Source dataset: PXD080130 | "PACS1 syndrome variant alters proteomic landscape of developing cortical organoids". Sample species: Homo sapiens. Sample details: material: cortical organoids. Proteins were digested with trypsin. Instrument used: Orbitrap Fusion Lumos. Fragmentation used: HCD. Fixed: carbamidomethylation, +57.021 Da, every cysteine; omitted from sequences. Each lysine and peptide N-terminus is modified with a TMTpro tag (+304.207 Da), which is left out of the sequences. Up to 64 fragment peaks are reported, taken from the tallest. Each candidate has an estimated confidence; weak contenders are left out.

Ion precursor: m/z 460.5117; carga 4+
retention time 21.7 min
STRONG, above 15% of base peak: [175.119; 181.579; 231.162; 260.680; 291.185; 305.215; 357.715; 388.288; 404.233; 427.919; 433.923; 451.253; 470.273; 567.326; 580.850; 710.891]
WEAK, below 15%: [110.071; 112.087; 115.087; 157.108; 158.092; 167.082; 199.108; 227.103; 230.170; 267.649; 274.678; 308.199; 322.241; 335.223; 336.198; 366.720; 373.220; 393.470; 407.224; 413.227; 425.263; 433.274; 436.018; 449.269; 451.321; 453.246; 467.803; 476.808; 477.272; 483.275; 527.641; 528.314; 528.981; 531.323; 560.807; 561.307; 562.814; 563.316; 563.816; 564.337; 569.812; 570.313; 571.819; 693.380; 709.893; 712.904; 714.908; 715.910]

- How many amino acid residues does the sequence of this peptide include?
  The peptide is 9 residues long.

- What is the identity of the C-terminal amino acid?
  It is arginine (R).

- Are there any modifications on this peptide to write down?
  Yes - phosphorylation on S3.

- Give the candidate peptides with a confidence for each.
  QKS(ph)PEIHRR
Est. probability: 99%

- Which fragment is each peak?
  110.071 -> imm. H; 112.087 -> imm. R-17; 157.108 -> y1-18; 158.092 -> y1-17; 175.119 -> y1; 291.185 -> y4^2; 305.215 -> intact tag; 404.233 -> y6^2; 433.274 -> b1; 436.018 -> prec-98^4; 451.253 -> y3-17; 467.803 -> b3-98^2; 564.337 -> y4-17; 580.850 -> b5-98^2; 693.380 -> y5-17

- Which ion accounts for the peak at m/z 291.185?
  m/z 291.185 = y4^2; the last 4 residues (IHRR), charge 2+.

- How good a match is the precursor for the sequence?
  Since the calculated m/z is 460.5116, the error works out to +0.2 ppm.